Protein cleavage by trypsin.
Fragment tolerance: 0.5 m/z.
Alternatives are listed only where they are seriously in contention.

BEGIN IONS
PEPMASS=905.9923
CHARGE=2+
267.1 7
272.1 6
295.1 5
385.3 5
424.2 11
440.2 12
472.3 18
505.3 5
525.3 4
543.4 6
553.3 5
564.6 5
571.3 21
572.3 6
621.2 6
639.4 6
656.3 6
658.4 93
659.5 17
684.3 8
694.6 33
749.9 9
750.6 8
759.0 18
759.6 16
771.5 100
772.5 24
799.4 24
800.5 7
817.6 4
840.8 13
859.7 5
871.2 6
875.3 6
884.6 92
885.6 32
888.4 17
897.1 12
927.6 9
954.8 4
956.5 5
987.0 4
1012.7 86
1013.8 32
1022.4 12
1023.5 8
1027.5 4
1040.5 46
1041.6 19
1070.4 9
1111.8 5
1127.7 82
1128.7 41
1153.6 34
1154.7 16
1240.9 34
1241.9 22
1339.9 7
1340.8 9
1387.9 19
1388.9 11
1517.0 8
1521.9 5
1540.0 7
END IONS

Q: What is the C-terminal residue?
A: Arginine [R].

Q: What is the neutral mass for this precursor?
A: Using (m/z − 1.00728) × 2, the mass is 1809.970 Da.

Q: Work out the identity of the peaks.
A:
272.1  y(2) +PR
385.3  y(3) +L
472.3  y(4) +S
658.4  y(6) +SV
771.5  y(7) +I
884.6  y(8) +L
1012.7  y(9) +K
1127.7  y(10) +D
564.6  y(10)(2+)
1240.9  y(11) +L
1387.9  y(12) +F
694.6  y(12)(2+)
1517.0  y(13) +E
759.0  y(13)(2+)
840.8  y(14)(2+) +Y
295.1  b(2) +MY
424.2  b(3) +E
571.3  b(4) +F
684.3  b(5) +L
799.4  b(6) +D
927.6  b(7) +K
1040.5  b(8) +L
1153.6  b(9) +I
1339.9  b(11) +SV
1540.0  b(13) +SL
1521.9  b(13)-H2O
267.1  a(2)
543.4  a(4)
656.3  a(5)
897.1  precursor-H2O(2+)
572.3  b(4)+i
659.5  y(6)+i
772.5  y(7)+i
800.5  b(6)+i
885.6  y(8)+i
1013.8  y(9)+i
1041.6  b(8)+i
1128.7  y(10)+i
1154.7  b(9)+i
1241.9  y(11)+i
1388.9  y(12)+i

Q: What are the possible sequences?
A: MYEFLDKLISVSLPR - high

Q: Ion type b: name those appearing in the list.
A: b2, b3, b4, b5, b6, b7, b8, b9, b11 and b13.

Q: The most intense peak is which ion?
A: m/z 771.5 = y(7); the last 7 residues (ISVSLPR), charge 1+.